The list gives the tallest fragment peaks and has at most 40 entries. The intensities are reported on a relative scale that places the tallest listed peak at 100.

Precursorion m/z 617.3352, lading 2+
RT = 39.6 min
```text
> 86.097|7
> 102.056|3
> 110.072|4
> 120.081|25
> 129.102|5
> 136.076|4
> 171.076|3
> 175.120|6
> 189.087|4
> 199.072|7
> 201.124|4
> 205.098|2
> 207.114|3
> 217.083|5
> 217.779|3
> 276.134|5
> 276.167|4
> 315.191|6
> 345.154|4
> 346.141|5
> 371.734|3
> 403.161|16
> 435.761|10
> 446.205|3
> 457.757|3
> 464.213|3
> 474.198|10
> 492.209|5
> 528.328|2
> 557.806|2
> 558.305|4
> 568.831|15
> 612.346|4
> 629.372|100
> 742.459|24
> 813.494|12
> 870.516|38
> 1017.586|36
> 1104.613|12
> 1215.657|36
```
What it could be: {"ESFGALPQKRT": "99%"}
Modified residues: none | Chemical formula: C54H88N16O17 | Calculated monoisotopic mass: 1232.6513 Da | Explained intensity: 78% | Bonds covered: 8 of 10 | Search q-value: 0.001 | Protein: Formin-1 (FMN1, Q68DA7) | Residues: 167-177 | Organism: Homo sapiens | Neutral mass: 1232.656 Da
Ion assignments:
mz,ion
276.17,y2
629.37,y5
315.19,y5 2+
742.46,y6
371.73,y6 2+
813.49,y7
870.52,y8
435.76,y8 2+
1017.59,y9
1104.61,y10
217.08,b2
492.21,b5
557.81,b10 2+
612.35,y5-NH3
199.07,b2-H2O
346.14,b3-H2O
403.16,b4-H2O
474.20,b5-H2O
102.06,a1
189.09,a2
464.21,a5
205.10,internal FG
276.13,internal FGA
86.10,Imm-L/I
120.08,Imm-F

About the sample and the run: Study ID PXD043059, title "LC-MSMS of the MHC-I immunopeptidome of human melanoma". Sampled organism(s): Homo sapiens. Sample details: extract: MHC class I immunoprecipitated peptides. Digestion protocol: none (no protease). The instrument was orbitrap.